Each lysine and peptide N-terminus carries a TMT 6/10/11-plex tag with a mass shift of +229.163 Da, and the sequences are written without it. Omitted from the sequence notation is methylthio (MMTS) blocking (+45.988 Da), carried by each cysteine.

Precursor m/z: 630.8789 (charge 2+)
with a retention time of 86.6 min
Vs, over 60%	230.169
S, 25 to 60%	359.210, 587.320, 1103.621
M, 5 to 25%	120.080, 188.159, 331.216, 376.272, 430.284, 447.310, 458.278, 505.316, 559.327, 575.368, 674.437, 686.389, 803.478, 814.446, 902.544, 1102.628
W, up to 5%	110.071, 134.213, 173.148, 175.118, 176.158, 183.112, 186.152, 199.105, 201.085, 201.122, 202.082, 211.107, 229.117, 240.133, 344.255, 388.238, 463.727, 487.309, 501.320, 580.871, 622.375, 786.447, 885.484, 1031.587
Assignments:
230.169 whole tag
359.210 b1
587.320 b3
331.216 a1
458.278 b2
376.272 y1
447.310 y2
902.544 y6
559.327 a3
674.437 y4
430.284 a2
575.368 y3
686.389 b4
814.446 b5
803.478 y5
229.117 int VE
885.484 b6
786.447 y5-NH3
201.122 int VE-CO
211.107 int VE-H2O
Matches:
- EVEVQAK (confident, 99%)
Modifications: only the fixed ones; Molecular formula: C50[13C]8H99N11[15N]2O17; Theoretical neutral mass: 1259.7491 Da

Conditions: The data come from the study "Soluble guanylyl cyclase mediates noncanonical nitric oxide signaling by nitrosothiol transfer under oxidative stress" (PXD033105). The study's record names Mus musculus and Rattus norvegicus. enzyme=trypsin. The mass spectrometer used for acquisition was Q Exactive HF.